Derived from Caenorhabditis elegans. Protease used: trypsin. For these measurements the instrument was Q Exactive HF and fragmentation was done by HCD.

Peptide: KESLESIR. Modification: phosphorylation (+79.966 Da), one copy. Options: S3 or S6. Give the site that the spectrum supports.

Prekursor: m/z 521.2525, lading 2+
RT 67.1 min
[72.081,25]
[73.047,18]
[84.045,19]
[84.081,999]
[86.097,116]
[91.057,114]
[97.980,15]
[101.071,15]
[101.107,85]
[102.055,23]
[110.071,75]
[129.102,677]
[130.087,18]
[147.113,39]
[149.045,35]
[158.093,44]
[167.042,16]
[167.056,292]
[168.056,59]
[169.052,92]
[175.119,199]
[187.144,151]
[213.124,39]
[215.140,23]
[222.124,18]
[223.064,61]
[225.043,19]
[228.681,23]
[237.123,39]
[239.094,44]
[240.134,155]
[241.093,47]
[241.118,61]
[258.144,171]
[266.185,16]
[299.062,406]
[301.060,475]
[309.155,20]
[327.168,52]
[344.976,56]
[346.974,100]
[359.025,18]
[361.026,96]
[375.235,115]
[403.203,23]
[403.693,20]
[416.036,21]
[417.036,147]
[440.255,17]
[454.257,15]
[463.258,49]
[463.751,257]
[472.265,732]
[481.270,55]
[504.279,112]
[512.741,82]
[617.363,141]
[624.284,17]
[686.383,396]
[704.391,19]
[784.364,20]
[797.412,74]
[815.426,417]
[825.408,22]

For y3 at 375.235, y4 at 504.279 and y5 at 617.363, S3 gives a match and placement on S6 gives none. The peptide is KES(ph)LESIR; the site is S3.

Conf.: near certain, 99%
Annotated peaks: immonium E-H2O = 84.045; immonium K-NH3 = 84.081; immonium L/I = 86.097; a1 = 101.107; immonium E = 102.055; y1-NH3 = 158.093; y1 = 175.119; b2-H2O = 240.134; b2-NH3 = 241.118; b2 = 258.144; b3-H3PO4 = 327.168; y3 = 375.235; b4-H3PO4 = 440.255; parent-H3PO4++ = 472.265; y4 = 504.279; parent-NH3++ = 512.741; y5 = 617.363; y6-H3PO4 = 686.383; y6 = 784.364; y7-H3PO4 = 815.426